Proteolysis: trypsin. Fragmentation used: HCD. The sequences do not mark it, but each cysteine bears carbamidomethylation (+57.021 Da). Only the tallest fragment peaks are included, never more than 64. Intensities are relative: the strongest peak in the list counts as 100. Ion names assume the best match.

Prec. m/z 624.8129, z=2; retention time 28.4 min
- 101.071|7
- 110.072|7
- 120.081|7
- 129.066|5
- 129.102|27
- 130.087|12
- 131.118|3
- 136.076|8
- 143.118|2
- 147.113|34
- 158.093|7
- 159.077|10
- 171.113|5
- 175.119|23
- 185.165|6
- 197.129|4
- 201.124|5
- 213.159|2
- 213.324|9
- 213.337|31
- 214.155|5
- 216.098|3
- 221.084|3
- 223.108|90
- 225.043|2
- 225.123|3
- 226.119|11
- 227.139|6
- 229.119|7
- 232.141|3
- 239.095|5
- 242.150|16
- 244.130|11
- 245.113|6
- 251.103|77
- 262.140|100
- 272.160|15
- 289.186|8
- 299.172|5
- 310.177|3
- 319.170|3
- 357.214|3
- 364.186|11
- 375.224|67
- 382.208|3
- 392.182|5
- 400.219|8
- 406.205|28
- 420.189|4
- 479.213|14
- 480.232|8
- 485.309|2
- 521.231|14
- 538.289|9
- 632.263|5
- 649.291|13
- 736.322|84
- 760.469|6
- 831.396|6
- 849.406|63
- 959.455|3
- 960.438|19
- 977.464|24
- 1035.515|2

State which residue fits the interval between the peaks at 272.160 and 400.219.
The residue matching the gap of 128.059 is glutamine (Q), residue mass 128.059.

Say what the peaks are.
175.119 y1 +R
232.141 y2 +G
319.170 y3 +S
406.205 y4 +S
849.406 y8
977.464 y9 +Q
171.113 b2 +VA
272.160 b3 +T
400.219 b4 +Q
158.093 y1-NH3
831.396 y8-H2O
959.455 y9-H2O
960.438 y9-NH3
480.232 y9-H2O++
382.208 b4-H2O
143.118 a2
101.071 imm Q

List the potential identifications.
VATQEKEGSSGR
Match confidence: 99%
Also possible: nothing close

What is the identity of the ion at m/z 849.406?
Peak at m/z 849.406, assigned y8: the last 8 residues (EKEGSSGR), charge 1+.

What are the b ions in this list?
b2, b3 and b4.

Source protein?
Integral membrane protein 2A (ITM2A, O43736, Homo sapiens), residues 41 to 52.

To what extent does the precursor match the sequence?
We calculate m/z 624.8126, so the error is +0.5 ppm.